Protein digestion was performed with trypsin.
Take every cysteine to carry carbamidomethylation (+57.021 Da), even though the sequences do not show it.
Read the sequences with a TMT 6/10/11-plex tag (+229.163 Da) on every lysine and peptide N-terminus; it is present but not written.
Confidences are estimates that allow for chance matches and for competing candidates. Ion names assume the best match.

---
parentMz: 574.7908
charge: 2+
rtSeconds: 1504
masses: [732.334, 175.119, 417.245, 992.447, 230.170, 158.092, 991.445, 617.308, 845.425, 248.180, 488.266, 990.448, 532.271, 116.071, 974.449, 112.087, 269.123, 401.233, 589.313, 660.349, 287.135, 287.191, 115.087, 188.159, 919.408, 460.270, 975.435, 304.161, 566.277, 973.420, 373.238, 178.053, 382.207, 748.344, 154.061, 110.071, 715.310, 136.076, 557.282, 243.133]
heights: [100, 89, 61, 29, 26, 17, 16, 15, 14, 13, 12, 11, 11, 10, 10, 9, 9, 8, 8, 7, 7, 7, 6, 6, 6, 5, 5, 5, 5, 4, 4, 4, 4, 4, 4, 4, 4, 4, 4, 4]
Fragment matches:
175.119,y1+
304.161,y2+
417.245,y3+
532.271,y4+
748.344,y6+
287.191,b1+
401.233,b2+
488.266,b3+
617.308,b4+
732.334,b5+
845.425,b6+
158.092,y1-NH3+
287.135,y2-NH3+
715.310,b5-NH3+
373.238,a2+
460.270,a3+
589.313,a4+
566.277,parent-NH3++
243.133,internal LE
112.087,imm(R-NH3)
230.170,intact tag
Peptide: GNSEDLER, probability 99%
Modified residues: only the fixed ones; Formula: C43[13C]4H78N13[15N]O19; Mass error: -0.2 ppm; Intensity explained: 73%; Measured neutral mass: 1147.567 Da